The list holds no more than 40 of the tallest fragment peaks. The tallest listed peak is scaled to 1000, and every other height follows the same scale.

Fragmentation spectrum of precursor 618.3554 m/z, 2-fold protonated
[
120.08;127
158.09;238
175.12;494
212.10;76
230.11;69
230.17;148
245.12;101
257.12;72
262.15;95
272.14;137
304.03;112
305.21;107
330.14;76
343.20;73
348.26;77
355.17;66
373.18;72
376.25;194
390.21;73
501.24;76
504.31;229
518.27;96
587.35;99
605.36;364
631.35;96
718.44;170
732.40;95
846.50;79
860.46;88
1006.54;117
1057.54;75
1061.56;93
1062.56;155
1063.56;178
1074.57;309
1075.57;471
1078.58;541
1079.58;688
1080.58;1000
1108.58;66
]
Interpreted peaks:
| m/z | ion |
|---|---|
| 175.12 | y1 +R |
| 262.15 | y2 +S |
| 390.21 | y3 +Q |
| 518.27 | y4 +Q |
| 631.35 | y5 +L |
| 732.40 | y6 +T |
| 860.46 | y7 +Q |
| 376.25 | b1 +[TMTpro]-A |
| 504.31 | b2 +Q |
| 605.36 | b3 +T |
| 718.44 | b4 +L |
| 846.50 | b5 +Q |
| 158.09 | y1-NH3 |
| 245.12 | y2-NH3 |
| 373.18 | y3-NH3 |
| 501.24 | y4-NH3 |
| 587.35 | b3-H2O |
| 348.26 | a1 |
| 343.20 | int QTL |
| 305.21 | tag ion |
Interpretation: [TMTpro]-AQTLQQSR, very strong
Backbone bonds with an ion: 7 of 7 | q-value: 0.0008 | Protein match: Transitional endoplasmic reticulum ATPase (Vcp, P46462) | Position in protein: 759-766 | Species: Rattus norvegicus | Specificity: one end was not made by the enzyme | Residues the ladder does not order: none

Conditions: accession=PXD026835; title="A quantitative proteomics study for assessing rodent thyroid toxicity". The sample was sourced from Rattus norvegicus. Sample details: strain: Wistar (RjHan:WI), male; material: liver; fraction: 1. Digestion: trypsin. MS instrument: Q Exactive HF | fragmentation: HCD.